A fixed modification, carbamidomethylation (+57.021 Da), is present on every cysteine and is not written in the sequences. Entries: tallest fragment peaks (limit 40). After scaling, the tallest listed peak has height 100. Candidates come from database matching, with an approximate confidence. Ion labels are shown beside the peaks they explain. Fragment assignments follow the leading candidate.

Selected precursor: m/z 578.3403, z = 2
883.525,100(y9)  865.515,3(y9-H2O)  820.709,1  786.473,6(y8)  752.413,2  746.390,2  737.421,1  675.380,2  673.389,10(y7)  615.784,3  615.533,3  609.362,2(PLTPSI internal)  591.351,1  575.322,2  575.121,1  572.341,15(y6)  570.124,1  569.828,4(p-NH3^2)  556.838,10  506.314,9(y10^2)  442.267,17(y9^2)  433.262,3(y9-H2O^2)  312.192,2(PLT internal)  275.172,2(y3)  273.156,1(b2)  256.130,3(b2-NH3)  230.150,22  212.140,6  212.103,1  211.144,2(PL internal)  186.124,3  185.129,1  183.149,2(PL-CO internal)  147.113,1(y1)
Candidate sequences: {"(carb)-TKPLTPSIGAK": 0.85}
Formula: C51H90N14O16
Cleavages seen: 7 of 10
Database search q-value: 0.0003
Protein: Cyclin-dependent kinase 13 (CDK13, Q14004)
Protein positions: 584-594
Measured neutral mass: 1154.666 Da
Residues whose order the peaks leave open: P6-I8, G9-A10

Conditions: Species in the dataset: Homo sapiens and Mus musculus. Experimental condition: genotype: JMJD5 catalytically dead mutant. The digestion used trypsin. Recorded with HCD fragmentation (instrument: Orbitrap Fusion Lumos).